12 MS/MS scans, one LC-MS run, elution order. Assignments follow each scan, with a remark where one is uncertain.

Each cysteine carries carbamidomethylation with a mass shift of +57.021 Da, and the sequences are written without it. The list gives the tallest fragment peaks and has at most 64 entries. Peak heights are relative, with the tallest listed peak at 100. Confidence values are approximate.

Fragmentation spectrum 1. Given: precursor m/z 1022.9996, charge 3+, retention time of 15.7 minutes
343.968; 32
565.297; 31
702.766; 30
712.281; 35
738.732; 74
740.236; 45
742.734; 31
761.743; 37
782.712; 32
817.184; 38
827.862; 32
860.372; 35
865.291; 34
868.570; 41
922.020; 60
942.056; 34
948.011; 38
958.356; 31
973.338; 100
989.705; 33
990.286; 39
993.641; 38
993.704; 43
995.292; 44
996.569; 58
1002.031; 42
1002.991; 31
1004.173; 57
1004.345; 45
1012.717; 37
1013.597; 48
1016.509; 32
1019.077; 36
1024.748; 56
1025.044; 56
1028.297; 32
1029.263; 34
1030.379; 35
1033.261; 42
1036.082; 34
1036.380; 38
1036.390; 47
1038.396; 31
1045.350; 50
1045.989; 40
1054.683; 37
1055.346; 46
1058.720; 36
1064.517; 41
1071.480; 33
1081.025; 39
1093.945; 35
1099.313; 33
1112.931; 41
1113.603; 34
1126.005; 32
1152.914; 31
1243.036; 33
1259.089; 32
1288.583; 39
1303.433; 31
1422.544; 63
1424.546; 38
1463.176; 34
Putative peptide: unknown
Measured neutral mass: 3065.977 Da

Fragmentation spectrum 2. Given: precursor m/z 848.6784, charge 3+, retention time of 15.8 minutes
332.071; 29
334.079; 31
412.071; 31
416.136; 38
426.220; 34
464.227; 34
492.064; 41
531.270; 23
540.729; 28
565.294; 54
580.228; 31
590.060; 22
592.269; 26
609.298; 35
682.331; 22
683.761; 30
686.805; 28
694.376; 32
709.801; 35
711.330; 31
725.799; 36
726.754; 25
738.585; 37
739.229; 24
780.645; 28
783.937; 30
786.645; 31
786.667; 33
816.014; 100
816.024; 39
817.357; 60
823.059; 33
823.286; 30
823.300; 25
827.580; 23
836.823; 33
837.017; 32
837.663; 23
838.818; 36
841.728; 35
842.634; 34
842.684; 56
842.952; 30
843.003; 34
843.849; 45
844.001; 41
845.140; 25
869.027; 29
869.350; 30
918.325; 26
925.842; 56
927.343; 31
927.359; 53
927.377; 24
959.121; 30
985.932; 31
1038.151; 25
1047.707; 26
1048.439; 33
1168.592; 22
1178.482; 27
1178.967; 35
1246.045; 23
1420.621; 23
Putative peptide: unassigned
Measured neutral mass: 2543.013 Da

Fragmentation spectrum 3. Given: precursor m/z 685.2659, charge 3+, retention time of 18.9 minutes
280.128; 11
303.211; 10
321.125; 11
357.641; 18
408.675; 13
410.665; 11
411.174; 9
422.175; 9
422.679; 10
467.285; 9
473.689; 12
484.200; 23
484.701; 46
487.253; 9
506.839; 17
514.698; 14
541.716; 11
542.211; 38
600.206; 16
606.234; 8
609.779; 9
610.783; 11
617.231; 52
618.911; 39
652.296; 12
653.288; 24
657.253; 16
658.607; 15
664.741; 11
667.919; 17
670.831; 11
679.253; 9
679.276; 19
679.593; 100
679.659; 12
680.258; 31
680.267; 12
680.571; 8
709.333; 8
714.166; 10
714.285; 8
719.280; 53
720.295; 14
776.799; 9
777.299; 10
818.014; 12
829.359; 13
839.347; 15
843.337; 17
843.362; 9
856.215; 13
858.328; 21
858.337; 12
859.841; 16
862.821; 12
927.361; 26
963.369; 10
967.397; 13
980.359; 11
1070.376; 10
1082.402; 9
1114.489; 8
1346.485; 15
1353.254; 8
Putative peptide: SNHYDPEEDEEY[+79.9663]YRK (possible, 60%); alternatively SNHYDPEEDEEYY[+79.9663]RK (unlikely, 35%)
Measured neutral mass: 2052.776 Da
Identified fragments (best match):
280.128; 11 "none"
303.211; 10 "y2"
321.125; 11 "b3-18"
357.641; 18 "b6^2"
408.675; 13 "none"
410.665; 11 "y5-18^2"
411.174; 9 "none"
422.175; 9 "b7^2"
422.679; 10 "none"
467.285; 9 "none"
473.689; 12 "none"
484.200; 23 "y6^2"
484.701; 46 "none"
487.253; 9 "none"
506.839; 17 "none"
514.698; 14 "none"
541.716; 11 "y7^2"
542.211; 38 "none"
600.206; 16 "b5-17"
606.234; 8 "y8^2"
609.779; 9 "none"
610.783; 11 "none"
617.231; 52 "b5"
618.911; 39 "none"
652.296; 12 "none"
653.288; 24 "none"
657.253; 16 "none"
658.607; 15 "none"
664.741; 11 "b11-17^2"
667.919; 17 "none"
670.831; 11 "none"
679.253; 9 "parent-18^3"
679.276; 19 "none"
679.593; 100 "parent-17^3"
679.659; 12 "none"
680.258; 31 "none"
680.267; 12 "none"
680.571; 8 "none"
709.333; 8 "none"
714.166; 10 "none"
714.285; 8 "b6"
719.280; 53 "y10^2"
720.295; 14 "none"
776.799; 9 "y11^2"
777.299; 10 "y11^2 iso1"
818.014; 12 "none"
829.359; 13 "none"
839.347; 15 "none"
843.337; 17 "b7"
843.362; 9 "none"
856.215; 13 "none"
858.328; 21 "y12^2"
858.337; 12 "none"
859.841; 16 "none"
862.821; 12 "none"
927.361; 26 "none"
963.369; 10 "none"
967.397; 13 "y6"
980.359; 11 "none"
1070.376; 10 "b9-17"
1082.402; 9 "y7"
1114.489; 8 "none"
1346.485; 15 "none"
1353.254; 8 "none"

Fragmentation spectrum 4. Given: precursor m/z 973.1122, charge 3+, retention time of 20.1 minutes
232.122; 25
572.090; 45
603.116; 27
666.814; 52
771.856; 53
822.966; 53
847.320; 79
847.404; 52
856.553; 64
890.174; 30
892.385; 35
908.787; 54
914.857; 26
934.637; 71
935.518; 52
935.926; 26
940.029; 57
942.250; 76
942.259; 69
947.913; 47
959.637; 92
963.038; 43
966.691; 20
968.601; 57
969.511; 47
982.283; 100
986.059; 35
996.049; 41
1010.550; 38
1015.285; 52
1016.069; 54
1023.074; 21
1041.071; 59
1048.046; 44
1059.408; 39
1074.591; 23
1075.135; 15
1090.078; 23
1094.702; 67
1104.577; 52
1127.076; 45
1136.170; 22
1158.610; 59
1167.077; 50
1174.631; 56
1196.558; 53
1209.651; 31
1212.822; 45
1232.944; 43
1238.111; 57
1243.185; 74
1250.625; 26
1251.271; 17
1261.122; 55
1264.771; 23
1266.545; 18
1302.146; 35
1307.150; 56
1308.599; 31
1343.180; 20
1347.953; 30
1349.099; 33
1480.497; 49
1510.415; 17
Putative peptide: no confident match
Measured neutral mass: 2916.315 Da

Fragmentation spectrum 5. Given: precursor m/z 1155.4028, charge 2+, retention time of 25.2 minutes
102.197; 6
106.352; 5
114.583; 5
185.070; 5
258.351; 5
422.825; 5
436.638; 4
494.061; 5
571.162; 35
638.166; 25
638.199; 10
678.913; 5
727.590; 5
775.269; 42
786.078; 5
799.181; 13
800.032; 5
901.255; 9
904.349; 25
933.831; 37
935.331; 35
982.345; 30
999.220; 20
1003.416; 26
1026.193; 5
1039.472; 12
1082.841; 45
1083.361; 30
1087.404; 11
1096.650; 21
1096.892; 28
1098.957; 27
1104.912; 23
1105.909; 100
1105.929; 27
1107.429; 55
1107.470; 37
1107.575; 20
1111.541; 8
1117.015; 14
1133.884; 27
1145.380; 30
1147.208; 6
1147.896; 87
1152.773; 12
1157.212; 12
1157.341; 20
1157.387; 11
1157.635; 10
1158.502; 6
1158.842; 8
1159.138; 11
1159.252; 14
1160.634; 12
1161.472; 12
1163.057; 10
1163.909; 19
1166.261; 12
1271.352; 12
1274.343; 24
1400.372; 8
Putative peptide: none found
Measured neutral mass: 2308.791 Da

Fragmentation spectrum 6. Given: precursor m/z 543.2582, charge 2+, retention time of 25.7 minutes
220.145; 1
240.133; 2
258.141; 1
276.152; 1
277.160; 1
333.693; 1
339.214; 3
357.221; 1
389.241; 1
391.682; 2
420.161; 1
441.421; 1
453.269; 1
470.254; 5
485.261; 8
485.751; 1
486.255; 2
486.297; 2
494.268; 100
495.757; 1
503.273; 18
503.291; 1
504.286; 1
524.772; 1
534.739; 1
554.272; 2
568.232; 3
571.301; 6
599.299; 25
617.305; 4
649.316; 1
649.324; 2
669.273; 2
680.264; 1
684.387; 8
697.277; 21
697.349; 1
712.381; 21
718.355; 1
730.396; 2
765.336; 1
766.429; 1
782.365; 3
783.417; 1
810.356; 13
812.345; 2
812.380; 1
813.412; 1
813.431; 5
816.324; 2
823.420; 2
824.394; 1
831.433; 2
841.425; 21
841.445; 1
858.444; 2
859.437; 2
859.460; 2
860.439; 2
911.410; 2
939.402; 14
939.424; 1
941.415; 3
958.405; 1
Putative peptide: RLS[+79.9663]MEIEK (confident, 98%)
Modified residues: phosphorylation on S3
Matched intensity: 70%
Measured neutral mass: 1084.502 Da
Identified fragments:
220.145; 1 "none"
240.133; 2 "none"
258.141; 1 "y2-18"
276.152; 1 "y2"
277.160; 1 "none"
333.693; 1 "none"
339.214; 3 "b3-98"
357.221; 1 "none"
389.241; 1 "y3"
391.682; 2 "none"
420.161; 1 "b3-17"
441.421; 1 "none"
453.269; 1 "none"
470.254; 5 "b4-98"
485.261; 8 "none"
485.751; 1 "none"
486.255; 2 "none"
486.297; 2 "none"
494.268; 100 "parent-98^2"
495.757; 1 "none"
503.273; 18 "none"
503.291; 1 "none"
504.286; 1 "none"
524.772; 1 "none"
534.739; 1 "parent-17^2"
554.272; 2 "none"
568.232; 3 "b4"
571.301; 6 "none"
599.299; 25 "b5-98"
617.305; 4 "none"
649.316; 1 "none"
649.324; 2 "y5"
669.273; 2 "none"
680.264; 1 "none"
684.387; 8 "none"
697.277; 21 "b5"
697.349; 1 "none"
712.381; 21 "b6-98"
718.355; 1 "y6-98"
730.396; 2 "none"
765.336; 1 "none"
766.429; 1 "none"
782.365; 3 "a6"
783.417; 1 "none"
810.356; 13 "b6"
812.345; 2 "none"
812.380; 1 "none"
813.412; 1 "none"
813.431; 5 "none"
816.324; 2 "y6"
823.420; 2 "none"
824.394; 1 "none"
831.433; 2 "y7-98"
841.425; 21 "b7-98"
841.445; 1 "none"
858.444; 2 "none"
859.437; 2 "none"
859.460; 2 "none"
860.439; 2 "none"
911.410; 2 "a7"
939.402; 14 "b7"
939.424; 1 "none"
941.415; 3 "none"
958.405; 1 "none"

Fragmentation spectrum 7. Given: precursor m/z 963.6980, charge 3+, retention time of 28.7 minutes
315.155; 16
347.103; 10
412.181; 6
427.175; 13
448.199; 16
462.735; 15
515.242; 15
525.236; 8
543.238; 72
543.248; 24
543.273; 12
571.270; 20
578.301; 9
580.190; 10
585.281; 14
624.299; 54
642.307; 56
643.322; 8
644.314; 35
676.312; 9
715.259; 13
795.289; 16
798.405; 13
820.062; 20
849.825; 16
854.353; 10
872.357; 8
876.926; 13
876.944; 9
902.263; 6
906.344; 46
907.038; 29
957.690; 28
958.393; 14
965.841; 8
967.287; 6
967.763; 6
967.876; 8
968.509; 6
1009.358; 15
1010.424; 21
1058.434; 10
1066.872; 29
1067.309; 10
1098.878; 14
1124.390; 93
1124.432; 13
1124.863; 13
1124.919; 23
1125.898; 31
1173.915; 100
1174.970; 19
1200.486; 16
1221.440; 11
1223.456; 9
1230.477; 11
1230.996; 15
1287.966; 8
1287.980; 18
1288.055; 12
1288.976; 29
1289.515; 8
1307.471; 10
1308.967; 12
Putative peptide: no confident match
Measured neutral mass: 2888.072 Da

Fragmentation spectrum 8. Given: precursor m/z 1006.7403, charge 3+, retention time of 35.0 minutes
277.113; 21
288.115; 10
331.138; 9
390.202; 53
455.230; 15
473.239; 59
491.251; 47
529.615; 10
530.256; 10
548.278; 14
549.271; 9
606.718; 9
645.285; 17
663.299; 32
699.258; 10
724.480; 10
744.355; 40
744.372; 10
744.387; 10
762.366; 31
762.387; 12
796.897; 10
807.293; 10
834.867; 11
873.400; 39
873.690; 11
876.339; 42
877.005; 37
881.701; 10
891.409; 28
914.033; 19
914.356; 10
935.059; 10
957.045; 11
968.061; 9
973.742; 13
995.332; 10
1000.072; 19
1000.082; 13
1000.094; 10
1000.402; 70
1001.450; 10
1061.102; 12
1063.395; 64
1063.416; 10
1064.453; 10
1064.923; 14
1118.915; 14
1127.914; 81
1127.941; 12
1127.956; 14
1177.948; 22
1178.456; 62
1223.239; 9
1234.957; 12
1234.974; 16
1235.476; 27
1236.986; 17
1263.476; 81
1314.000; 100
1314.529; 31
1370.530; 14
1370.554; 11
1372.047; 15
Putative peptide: unknown
Measured neutral mass: 3017.199 Da

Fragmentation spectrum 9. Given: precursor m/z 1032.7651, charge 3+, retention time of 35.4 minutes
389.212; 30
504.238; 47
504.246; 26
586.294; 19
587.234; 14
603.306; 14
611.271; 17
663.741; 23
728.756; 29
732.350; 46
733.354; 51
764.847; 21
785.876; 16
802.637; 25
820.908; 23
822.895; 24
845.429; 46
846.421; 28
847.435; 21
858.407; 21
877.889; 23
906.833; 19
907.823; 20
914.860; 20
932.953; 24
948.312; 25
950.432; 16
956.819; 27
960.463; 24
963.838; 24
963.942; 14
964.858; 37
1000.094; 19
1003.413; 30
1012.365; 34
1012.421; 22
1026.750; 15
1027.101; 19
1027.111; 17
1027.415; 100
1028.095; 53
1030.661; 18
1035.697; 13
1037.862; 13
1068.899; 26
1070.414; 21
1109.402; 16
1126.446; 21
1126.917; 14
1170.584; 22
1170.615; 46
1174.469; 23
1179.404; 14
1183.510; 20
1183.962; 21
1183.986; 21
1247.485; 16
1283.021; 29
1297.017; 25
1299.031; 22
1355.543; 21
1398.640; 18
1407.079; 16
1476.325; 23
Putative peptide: none found
Measured neutral mass: 3095.273 Da

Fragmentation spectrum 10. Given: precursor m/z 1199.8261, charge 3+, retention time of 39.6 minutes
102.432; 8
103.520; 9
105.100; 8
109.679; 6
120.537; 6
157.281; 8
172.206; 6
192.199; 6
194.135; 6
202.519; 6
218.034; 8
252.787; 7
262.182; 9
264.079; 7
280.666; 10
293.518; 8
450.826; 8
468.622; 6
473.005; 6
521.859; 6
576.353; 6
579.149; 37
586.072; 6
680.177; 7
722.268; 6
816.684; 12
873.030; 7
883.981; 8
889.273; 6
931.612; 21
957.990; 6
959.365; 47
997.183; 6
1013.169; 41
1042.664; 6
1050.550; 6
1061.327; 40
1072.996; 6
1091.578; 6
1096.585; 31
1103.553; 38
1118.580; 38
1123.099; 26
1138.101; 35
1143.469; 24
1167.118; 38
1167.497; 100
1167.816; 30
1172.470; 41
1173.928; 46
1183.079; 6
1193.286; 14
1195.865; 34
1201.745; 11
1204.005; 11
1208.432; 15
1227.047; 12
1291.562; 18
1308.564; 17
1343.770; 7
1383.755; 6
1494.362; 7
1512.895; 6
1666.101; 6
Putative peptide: unknown
Measured neutral mass: 3596.456 Da

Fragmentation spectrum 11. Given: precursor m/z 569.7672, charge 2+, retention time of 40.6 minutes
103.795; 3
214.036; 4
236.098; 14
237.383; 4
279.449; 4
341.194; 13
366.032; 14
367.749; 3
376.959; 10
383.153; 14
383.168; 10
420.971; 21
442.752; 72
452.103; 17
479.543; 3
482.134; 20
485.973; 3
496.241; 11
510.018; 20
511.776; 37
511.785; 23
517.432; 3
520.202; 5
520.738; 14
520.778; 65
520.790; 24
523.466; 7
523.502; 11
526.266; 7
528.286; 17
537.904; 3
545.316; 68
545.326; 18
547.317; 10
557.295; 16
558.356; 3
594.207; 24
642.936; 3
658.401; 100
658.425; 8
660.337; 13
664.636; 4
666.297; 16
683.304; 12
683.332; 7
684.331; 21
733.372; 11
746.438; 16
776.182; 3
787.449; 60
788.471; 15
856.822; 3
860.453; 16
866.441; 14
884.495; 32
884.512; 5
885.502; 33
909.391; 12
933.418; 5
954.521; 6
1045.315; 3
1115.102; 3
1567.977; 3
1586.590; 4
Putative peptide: no peptide assigned
Measured neutral mass: 1137.520 Da

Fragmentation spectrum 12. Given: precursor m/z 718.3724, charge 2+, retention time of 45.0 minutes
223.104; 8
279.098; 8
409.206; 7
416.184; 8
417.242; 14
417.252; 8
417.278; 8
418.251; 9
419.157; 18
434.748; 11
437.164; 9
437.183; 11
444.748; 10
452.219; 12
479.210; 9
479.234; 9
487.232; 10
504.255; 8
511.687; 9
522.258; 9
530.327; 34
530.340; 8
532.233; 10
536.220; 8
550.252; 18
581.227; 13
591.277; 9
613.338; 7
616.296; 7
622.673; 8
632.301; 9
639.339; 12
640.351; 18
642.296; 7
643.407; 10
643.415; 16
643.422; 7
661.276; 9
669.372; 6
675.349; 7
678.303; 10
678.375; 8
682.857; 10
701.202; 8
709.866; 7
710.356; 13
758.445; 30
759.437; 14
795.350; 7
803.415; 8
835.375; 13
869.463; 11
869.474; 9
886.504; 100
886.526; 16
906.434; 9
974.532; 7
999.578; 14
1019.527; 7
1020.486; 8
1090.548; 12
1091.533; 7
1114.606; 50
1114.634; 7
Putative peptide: no reliable match
Measured neutral mass: 1434.730 Da

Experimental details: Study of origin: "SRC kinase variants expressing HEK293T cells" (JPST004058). This one is from Homo sapiens. Recorded for this sample: strain: HEK293T; material: cell lysate; extract: TiO2 phosphopeptide enrichment. Enzymatic digestion was performed using trypsin.